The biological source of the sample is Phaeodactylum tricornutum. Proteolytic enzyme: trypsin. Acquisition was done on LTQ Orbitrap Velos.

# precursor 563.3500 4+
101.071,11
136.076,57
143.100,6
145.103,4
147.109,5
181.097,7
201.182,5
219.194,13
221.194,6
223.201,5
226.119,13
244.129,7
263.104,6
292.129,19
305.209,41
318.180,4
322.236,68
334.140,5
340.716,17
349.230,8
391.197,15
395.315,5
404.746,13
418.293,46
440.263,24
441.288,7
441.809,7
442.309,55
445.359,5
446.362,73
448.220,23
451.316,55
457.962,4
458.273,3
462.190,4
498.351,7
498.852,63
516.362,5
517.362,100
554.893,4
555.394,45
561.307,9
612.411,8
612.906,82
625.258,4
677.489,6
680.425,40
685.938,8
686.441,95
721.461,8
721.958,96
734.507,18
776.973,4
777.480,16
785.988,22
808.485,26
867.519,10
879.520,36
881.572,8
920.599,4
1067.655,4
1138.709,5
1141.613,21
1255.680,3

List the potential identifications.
{"[+304.2054]-IVYQAFDIIK[+304.2054]K[+304.2054]": "very high"}

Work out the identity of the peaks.
b2	517.362
y7 2+	721.958
y6 2+	686.441
y5 2+	612.906
y3 2+	498.852
Imm-Y	136.076
y2 2+	442.309
y1	451.316
b1	418.293
y4 2+	555.394
tag ion	305.209
b3	680.425
b5	879.520
b4	808.485
y8 2+	785.988
b7	1141.613
YQ internal	292.129
y8-NH3 2+	777.480
VYQ internal	391.197
Imm-Q	101.071
y9 2+	867.519
AFD internal	334.140
y6 3+	457.962

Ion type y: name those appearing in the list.
y1, y2, y3, y4, y5, y6, y7, y8 and y9.

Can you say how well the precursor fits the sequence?
The deviation from the calculated m/z of 563.3552 is -9.2 ppm.